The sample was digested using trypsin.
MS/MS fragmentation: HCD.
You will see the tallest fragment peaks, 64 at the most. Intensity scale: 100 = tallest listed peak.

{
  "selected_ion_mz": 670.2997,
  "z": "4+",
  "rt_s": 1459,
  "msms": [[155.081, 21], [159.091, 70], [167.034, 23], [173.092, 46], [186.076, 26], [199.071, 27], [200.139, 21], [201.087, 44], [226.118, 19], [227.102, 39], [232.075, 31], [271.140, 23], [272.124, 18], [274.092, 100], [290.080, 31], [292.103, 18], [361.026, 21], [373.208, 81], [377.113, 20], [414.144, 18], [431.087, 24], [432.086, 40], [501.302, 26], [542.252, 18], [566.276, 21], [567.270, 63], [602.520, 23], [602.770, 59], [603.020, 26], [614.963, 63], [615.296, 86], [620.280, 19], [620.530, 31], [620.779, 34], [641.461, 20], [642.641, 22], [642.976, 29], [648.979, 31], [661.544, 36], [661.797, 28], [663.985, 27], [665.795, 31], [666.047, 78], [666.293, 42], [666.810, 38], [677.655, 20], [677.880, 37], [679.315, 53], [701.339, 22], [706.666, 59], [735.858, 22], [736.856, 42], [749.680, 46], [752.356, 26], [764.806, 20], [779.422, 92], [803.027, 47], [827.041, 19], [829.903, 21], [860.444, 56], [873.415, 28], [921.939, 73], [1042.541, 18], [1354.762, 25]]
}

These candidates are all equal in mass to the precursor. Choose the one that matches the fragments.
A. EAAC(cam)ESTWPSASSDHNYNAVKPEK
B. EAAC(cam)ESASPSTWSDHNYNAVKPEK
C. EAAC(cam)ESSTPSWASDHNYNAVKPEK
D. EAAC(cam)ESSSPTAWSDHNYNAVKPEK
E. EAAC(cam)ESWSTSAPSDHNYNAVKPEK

Choose C, EAAC(cam)ESSTPSWASDHNYNAVKPEK. The b and y ions that match come to 9 for A, 9 for B, 14 for C, 10 for D and 9 for E.

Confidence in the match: very high, 99%
Assignments: 159.091: immonium W; 173.092: a2+; 201.087: b2+; 272.124: b3+; 373.208: y3+; 377.113: int(C(cam)ES); 414.144: b4-H2O+; 501.302: y4+; 602.520: y21++++; 602.770: y21++++ 13C; 603.020: y21++++ 13C2; 614.963: y16+++; 615.296: y16+++ 13C; 620.280: y22++++; 620.530: y22++++ 13C; 620.779: y22++++ 13C2; 665.795: parent-H2O++++; 666.047: parent-NH3++++; 666.293: parent-NH3++++ 13C; 677.655: y18+++; 701.339: y12++; 706.666: y19+++; 736.856: y13++; 749.680: y20+++; 803.027: y21+++; 829.903: y14++; 873.415: y15++; 921.939: y16++